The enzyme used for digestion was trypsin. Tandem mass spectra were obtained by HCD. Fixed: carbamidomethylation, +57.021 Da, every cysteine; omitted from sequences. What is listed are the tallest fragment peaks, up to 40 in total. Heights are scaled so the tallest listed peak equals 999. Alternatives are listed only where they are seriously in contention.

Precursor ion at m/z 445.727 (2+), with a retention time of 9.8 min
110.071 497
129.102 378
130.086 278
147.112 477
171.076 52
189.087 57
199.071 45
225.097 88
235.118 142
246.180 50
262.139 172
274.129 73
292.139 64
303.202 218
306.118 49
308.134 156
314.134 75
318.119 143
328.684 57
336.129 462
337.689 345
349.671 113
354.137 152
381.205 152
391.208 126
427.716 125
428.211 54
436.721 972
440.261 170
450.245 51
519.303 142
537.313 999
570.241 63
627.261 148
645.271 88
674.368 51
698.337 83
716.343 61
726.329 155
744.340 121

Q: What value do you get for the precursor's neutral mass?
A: Multiplying (m/z − 1.00728) by 2 gives a neutral mass of 889.439 Da.

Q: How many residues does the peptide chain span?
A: Residue count: 8.

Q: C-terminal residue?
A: K = lysine.

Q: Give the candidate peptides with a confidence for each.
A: ESHPHGVK
Confidence in the match: very strong
Other contenders: -

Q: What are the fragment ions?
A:
mz,ion
537.31,y5
436.72,precursor-H2O(2+)
110.07,imm H
147.11,y1
336.13,b3-H2O
129.10,y1-H2O
337.69,y6(2+)
130.09,y1-NH3
303.20,y3
440.26,y4
726.33,b7-H2O
381.21,y7(2+)
354.14,b3
627.26,b6-H2O
235.12,internal-HP
391.21,internal-PHGV
744.34,b7
645.27,b6
225.10,internal-SH
314.13,b6-H2O(2+)
292.14,internal-PHG
570.24,b5-H2O
716.34,a7
189.09,a2
674.37,y6
246.18,y2
199.07,b2-H2O

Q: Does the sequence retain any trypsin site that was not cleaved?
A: None.

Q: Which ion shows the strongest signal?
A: The identity of the m/z 537.313 peak is y5: the last 5 residues (PHGVK), charge 1+.